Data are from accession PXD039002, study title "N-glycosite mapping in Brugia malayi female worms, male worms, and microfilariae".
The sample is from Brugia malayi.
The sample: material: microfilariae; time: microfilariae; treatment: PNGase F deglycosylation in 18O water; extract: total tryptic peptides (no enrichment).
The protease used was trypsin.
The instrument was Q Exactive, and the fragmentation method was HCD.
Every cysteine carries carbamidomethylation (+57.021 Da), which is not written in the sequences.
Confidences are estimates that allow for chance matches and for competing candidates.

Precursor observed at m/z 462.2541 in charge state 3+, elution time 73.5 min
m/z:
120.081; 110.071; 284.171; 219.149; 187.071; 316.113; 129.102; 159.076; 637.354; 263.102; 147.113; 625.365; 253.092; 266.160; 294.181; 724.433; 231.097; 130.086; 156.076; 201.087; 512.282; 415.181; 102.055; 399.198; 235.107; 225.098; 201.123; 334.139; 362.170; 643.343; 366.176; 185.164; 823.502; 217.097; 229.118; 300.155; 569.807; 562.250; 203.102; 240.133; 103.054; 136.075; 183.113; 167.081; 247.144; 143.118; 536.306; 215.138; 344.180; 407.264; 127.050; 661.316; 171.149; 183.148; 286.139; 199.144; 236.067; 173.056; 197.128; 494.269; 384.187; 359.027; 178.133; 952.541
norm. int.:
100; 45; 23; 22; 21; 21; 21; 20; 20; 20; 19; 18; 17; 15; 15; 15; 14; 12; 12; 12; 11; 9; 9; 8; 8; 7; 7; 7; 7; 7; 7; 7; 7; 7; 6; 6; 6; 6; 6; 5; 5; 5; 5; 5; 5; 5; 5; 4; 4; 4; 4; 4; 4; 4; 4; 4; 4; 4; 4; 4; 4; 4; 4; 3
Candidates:
1. VFDAEVVILDHK (prob. 0.99)
Modified residues: none
Chemical formula: C64H101N15O19
Calculated mass: 1383.7398 Da
Precursor mass error: +0.5 ppm
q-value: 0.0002
Order taken from the database: none
Labelled peaks:
| m/z | ion |
|---|---|
| 102.06 | imm(E) |
| 110.07 | imm(H) |
| 120.08 | imm(F) |
| 129.10 | y1-H2O |
| 130.09 | y1-NH3 |
| 147.11 | y1 |
| 159.08 | DA-CO internal |
| 171.15 | VV-CO internal |
| 187.07 | DA internal |
| 199.14 | VV internal |
| 201.09 | AE internal |
| 201.12 | EV-CO internal |
| 219.15 | a2 |
| 225.10 | DH-CO internal |
| 229.12 | EV internal |
| 235.11 | FD-CO internal |
| 247.14 | b2 |
| 253.09 | DH internal |
| 263.10 | FD internal |
| 266.16 | y2-H2O |
| 284.17 | y2 |
| 300.16 | AEV internal |
| 316.11 | DAE internal |
| 334.14 | FDA internal |
| 362.17 | b3 |
| 366.18 | LDH internal |
| 399.20 | y3 |
| 415.18 | DAEV internal |
| 494.27 | y4-H2O |
| 512.28 | y4 |
| 562.25 | b5 |
| 569.81 | y10++ |
| 625.37 | y5 |
| 643.34 | y11++ |
| 661.32 | b6 |
| 724.43 | y6 |
| 823.50 | y7 |
| 952.54 | y8 |
Likely co-fragmented peptide: DGLTEIFK [z=2] - b2 173.06, b3 286.14, y2 294.18, y3 407.26, y4 536.31, y5 637.35